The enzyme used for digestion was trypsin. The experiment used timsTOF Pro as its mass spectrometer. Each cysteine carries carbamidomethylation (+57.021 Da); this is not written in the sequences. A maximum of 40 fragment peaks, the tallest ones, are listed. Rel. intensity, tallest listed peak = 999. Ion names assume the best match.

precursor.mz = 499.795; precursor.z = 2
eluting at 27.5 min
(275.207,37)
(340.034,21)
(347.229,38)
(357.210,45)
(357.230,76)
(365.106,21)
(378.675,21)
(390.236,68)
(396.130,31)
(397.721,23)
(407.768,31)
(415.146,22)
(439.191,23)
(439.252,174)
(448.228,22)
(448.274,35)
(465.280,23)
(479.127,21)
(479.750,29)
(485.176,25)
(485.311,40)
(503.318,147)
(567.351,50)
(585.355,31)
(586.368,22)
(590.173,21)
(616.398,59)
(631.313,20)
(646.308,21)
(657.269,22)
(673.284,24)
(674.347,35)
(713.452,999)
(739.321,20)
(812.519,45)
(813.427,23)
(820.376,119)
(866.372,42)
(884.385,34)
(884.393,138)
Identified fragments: 275.21: y2, 390.24: y3, 503.32: y4, 616.40: y5, 713.45: y6, 357.23: y6 2+, 812.52: y7, 485.31: y4-H2O, 357.21: LDK internal, 439.25: PILD internal, 567.35: PILDK internal
Candidate peptides:
* DAVPILDKK: 99%
Elemental formula: C45H79N11O14 | Observed mass: 997.575 Da | Order taken from the database: D1-A2